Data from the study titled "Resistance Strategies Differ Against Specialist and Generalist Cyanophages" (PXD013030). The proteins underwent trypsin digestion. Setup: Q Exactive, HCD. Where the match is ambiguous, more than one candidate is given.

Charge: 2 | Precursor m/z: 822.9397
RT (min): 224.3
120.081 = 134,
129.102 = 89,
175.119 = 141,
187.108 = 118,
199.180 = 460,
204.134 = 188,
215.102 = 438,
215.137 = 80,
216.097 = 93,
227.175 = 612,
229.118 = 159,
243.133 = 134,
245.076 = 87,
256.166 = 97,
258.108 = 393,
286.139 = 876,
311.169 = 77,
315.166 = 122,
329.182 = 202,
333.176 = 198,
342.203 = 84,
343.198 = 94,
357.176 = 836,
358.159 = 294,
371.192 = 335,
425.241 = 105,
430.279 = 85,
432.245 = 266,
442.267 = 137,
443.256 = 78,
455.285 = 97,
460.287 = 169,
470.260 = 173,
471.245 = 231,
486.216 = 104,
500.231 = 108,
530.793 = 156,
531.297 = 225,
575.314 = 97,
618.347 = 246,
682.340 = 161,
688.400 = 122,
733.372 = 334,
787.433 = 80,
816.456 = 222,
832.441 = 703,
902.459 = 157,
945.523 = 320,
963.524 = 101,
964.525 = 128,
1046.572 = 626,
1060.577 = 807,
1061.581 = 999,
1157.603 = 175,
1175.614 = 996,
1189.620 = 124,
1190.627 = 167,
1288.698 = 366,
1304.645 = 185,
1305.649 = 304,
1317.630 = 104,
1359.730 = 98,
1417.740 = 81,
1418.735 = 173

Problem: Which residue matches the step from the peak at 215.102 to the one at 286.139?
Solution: It works out to 71.037, which fits alanine (A) (residue mass 71.037).

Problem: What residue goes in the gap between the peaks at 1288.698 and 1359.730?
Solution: The gap comes to 71.032. The residue that fits is alanine (A), residue mass 71.037.

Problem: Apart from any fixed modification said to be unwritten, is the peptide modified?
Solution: No, there is none to report.

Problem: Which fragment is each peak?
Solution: y1-H2O (129.102), a2 (187.108), II-CO internal (199.180), y2 (204.134), b2 (215.102), TI internal (215.137), II internal (227.175), ID internal (229.118), AAI internal (256.166), DAA internal (258.108), b3 (286.139), y3-H2O (315.166), a4 (329.182), y3 (333.176), IID internal (342.203), b4 (357.176), DAAI internal (371.192), y4 (432.245), a5 (442.267), IDTI internal (443.256), b5 (470.260), y10++ (530.793), y6 (618.347), y7 (733.372), y11-H2O (1157.603), y11 (1175.614), y12 (1288.698), y13 (1359.730)

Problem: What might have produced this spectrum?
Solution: VDAAIDTIIDSVVEGK
How sure: 0.99
Other candidates: none found

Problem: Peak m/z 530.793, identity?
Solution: The peak at m/z 530.793 belongs to y10++, i.e. the last 10 residues (TIIDSVVEGK), charge 2+.

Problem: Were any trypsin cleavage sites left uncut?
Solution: The peptide contains none.

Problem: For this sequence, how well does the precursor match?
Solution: Calc. m/z 822.9382, error +1.9 ppm.